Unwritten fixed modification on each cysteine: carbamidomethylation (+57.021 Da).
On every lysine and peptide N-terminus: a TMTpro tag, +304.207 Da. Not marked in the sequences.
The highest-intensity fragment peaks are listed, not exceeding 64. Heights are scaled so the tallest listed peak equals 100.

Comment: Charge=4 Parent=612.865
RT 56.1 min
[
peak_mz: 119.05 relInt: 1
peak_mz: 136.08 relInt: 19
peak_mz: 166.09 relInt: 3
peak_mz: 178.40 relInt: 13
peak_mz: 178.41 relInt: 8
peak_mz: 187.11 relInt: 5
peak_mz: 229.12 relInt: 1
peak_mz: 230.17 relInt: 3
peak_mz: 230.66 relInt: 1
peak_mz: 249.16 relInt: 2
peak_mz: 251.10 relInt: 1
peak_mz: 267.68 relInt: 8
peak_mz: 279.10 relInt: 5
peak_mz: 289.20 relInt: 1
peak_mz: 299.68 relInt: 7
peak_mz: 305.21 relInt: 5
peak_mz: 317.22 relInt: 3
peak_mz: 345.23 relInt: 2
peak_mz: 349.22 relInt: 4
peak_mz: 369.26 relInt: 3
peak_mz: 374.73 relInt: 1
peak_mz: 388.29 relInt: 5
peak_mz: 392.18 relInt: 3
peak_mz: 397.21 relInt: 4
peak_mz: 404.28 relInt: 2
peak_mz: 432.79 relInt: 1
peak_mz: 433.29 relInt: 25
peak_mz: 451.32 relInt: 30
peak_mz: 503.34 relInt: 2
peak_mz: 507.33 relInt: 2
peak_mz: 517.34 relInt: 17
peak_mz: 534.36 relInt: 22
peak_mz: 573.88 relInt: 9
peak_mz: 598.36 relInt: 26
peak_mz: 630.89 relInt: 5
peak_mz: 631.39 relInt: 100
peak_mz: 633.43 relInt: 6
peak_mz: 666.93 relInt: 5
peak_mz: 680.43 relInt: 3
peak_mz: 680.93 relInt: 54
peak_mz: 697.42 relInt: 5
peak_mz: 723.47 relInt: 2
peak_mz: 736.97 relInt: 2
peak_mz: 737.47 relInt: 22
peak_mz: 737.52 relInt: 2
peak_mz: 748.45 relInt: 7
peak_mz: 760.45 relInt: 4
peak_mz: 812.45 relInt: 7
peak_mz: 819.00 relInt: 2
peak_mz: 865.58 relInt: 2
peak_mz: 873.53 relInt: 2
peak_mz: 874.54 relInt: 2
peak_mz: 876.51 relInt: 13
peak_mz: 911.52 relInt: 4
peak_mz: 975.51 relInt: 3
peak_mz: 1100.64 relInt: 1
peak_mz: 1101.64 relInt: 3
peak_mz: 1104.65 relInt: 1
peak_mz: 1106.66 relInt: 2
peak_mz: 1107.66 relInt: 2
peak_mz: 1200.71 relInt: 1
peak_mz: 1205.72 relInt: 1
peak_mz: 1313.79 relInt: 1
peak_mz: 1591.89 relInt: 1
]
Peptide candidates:
- KQPALDVLYDVM[Oxidation]K | very high, 99%
PTMs: oxidation on M12
Molecular formula: C93[13C]21H189N19[15N]6O30S
Intensity explained: 82%
Backbone bonds with an ion: 11 of 12
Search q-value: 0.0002
Protein match: Eukaryotic translation initiation factor 3 subunit A (EIF3A, Q14152)
Taxon: Homo sapiens
Measured neutral mass: 2447.431 Da
Interpreted peaks:
[
peak_mz: 119.05 relInt: 1 id: unassigned
peak_mz: 136.08 relInt: 19 id: immonium Y
peak_mz: 166.09 relInt: 3 id: unassigned
peak_mz: 178.40 relInt: 13 id: unassigned
peak_mz: 178.41 relInt: 8 id: unassigned
peak_mz: 187.11 relInt: 5 id: unassigned
peak_mz: 229.12 relInt: 1 id: internal LD
peak_mz: 230.17 relInt: 3 id: unassigned
peak_mz: 230.66 relInt: 1 id: unassigned
peak_mz: 249.16 relInt: 2 id: unassigned
peak_mz: 251.10 relInt: 1 id: internal YD-CO
peak_mz: 267.68 relInt: 8 id: y2-CH4SO²⁺
peak_mz: 279.10 relInt: 5 id: internal YD
peak_mz: 289.20 relInt: 1 id: unassigned
peak_mz: 299.68 relInt: 7 id: y2²⁺
peak_mz: 305.21 relInt: 5 id: cleaved tag
peak_mz: 317.22 relInt: 3 id: y3-CH4SO²⁺
peak_mz: 345.23 relInt: 2 id: unassigned
peak_mz: 349.22 relInt: 4 id: y3²⁺
peak_mz: 369.26 relInt: 3 id: b1²⁺
peak_mz: 374.73 relInt: 1 id: unassigned
peak_mz: 388.29 relInt: 5 id: unassigned
peak_mz: 392.18 relInt: 3 id: internal LYD
peak_mz: 397.21 relInt: 4 id: internal PALD
peak_mz: 404.28 relInt: 2 id: unassigned
peak_mz: 432.79 relInt: 1 id: unassigned
peak_mz: 433.29 relInt: 25 id: b2²⁺
peak_mz: 451.32 relInt: 30 id: y1
peak_mz: 503.34 relInt: 2 id: unassigned
peak_mz: 507.33 relInt: 2 id: unassigned
peak_mz: 517.34 relInt: 17 id: b4²⁺
peak_mz: 534.36 relInt: 22 id: y2-CH4SO
peak_mz: 573.88 relInt: 9 id: b5²⁺
peak_mz: 598.36 relInt: 26 id: y2
peak_mz: 630.89 relInt: 5 id: unassigned
peak_mz: 631.39 relInt: 100 id: b6²⁺
peak_mz: 633.43 relInt: 6 id: y3-CH4SO
peak_mz: 666.93 relInt: 5 id: unassigned
peak_mz: 680.43 relInt: 3 id: unassigned
peak_mz: 680.93 relInt: 54 id: b7²⁺
peak_mz: 697.42 relInt: 5 id: y3
peak_mz: 723.47 relInt: 2 id: unassigned
peak_mz: 736.97 relInt: 2 id: unassigned
peak_mz: 737.47 relInt: 22 id: b8²⁺
peak_mz: 737.52 relInt: 2 id: b1
peak_mz: 748.45 relInt: 7 id: y4-CH4SO
peak_mz: 760.45 relInt: 4 id: unassigned
peak_mz: 812.45 relInt: 7 id: y4
peak_mz: 819.00 relInt: 2 id: b9²⁺
peak_mz: 865.58 relInt: 2 id: b2
peak_mz: 873.53 relInt: 2 id: unassigned
peak_mz: 874.54 relInt: 2 id: unassigned
peak_mz: 876.51 relInt: 13 id: b10²⁺
peak_mz: 911.52 relInt: 4 id: y5-CH4SO
peak_mz: 975.51 relInt: 3 id: y5
peak_mz: 1100.64 relInt: 1 id: unassigned
peak_mz: 1101.64 relInt: 3 id: unassigned
peak_mz: 1104.65 relInt: 1 id: unassigned
peak_mz: 1106.66 relInt: 2 id: unassigned
peak_mz: 1107.66 relInt: 2 id: unassigned
peak_mz: 1200.71 relInt: 1 id: unassigned
peak_mz: 1205.72 relInt: 1 id: unassigned
peak_mz: 1313.79 relInt: 1 id: unassigned
peak_mz: 1591.89 relInt: 1 id: unassigned
]

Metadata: Biological source: Homo sapiens. Digestion of the proteins employed trypsin. Setup: Orbitrap Fusion Lumos, HCD.